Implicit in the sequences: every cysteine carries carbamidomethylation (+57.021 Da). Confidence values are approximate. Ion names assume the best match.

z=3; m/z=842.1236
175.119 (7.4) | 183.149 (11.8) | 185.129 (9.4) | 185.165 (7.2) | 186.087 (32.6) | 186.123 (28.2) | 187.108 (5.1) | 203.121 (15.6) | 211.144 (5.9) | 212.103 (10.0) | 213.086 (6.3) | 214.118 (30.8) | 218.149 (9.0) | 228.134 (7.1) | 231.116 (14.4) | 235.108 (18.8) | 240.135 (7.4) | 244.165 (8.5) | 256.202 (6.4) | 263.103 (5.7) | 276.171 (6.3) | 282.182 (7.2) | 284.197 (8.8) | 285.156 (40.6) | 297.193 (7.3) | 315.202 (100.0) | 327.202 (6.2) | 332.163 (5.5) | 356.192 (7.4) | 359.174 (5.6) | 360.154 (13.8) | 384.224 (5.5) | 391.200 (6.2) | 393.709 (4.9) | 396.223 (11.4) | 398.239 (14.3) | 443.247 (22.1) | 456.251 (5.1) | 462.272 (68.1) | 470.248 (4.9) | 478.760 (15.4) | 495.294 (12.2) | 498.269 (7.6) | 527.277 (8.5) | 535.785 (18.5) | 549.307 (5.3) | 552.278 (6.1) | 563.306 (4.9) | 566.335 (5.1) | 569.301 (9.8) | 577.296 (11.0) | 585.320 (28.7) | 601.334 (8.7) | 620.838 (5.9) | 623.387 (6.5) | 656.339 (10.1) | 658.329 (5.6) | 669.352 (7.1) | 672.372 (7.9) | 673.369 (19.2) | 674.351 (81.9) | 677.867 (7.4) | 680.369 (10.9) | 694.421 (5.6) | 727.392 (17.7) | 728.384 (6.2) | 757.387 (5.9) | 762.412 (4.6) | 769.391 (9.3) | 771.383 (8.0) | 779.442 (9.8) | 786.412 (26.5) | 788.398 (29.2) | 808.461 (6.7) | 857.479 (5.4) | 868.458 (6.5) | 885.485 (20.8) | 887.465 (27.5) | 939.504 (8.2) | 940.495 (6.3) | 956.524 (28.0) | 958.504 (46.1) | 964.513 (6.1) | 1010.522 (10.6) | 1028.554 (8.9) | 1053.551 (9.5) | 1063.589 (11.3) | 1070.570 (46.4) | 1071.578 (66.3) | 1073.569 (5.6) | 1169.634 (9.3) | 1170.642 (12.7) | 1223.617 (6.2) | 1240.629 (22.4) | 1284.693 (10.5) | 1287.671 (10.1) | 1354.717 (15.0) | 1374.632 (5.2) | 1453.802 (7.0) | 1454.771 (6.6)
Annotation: 315.202 = y3 | 674.351 = y6 | 462.272 = y4 | 1071.578 = y10 | 1070.570 = b10 | 958.504 = y9 | 285.156 = int(ANV) | 186.087 = int(AN) | 214.118 = int(NV) | 788.398 = y7 | 585.320 = b11++ | 186.123 = int(NV-CO) | 956.524 = b9 | 887.465 = y8 | 786.412 = b7 | 443.247 = b8++ | 885.485 = b8 | 235.108 = a2 | 535.785 = b10++ | 727.392 = b14++ | 478.760 = b9++ | 1354.717 = b13 | 398.239 = int(IANV) | 360.154 = int(PN[+0.9840]F) | 1170.642 = y11 | 495.294 = int(PIANV) | 183.149 = int(PI-CO) | 396.223 = int(PIAN) | 577.296 = y5 | 1284.693 = y12 | 212.103 = int(NP) | 1053.551 = b10-NH3 | 185.129 = int(IA) | 769.391 = b7-NH3 | 1169.634 = b11 | 218.149 = y2 | 284.197 = int(VIA) | 601.334 = b5 | 527.277 = b10-NH3++ | 939.504 = b9-NH3 | 771.383 = y7-NH3 | 672.372 = b6 | 677.867 = b13++ | 356.192 = int(ANVA) | 297.193 = y3-H2O | 282.182 = int(PIA) | 669.352 = b13-NH3++ | 1453.802 = b14 | 868.458 = b8-NH3 | 213.086 = int(PN[+0.9840]) | 276.171 = int(FK) | 327.202 = int(NVI) | 391.200 = b3 | 211.144 = int(PI) | 620.838 = b12++ | 263.103 = b2 | 384.224 = int(VANV) | 393.709 = b7++ | 470.248 = b4-H2O
Best candidate: DFKPIANVANVANVIAVNPN[+0.9840]FPAK
Confidence: strong
Also possible: DFKPIANVANVANVIAVN[+0.9840]PNFPAK (very weak)
These differ only in where the modification sits.
PTMs: deamidation on N20
Theoretical neutral mass: 2523.3486 Da
Share of listed intensity explained: 77%
Species: Cupriavidus metallidurans
Observed mass: 2523.349 Da
Order not fixed by the main ion series: D1-F2, P4-I5, A23-K24

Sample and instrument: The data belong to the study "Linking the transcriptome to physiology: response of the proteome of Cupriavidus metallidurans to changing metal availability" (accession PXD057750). Source species: Cupriavidus metallidurans CH34. Conditions of this sample: medium: Tris-buffered mineral salt medium with sodium gluconate. Protein cleavage by trypsin. Measured on Orbitrap Exploris 480 (HCD).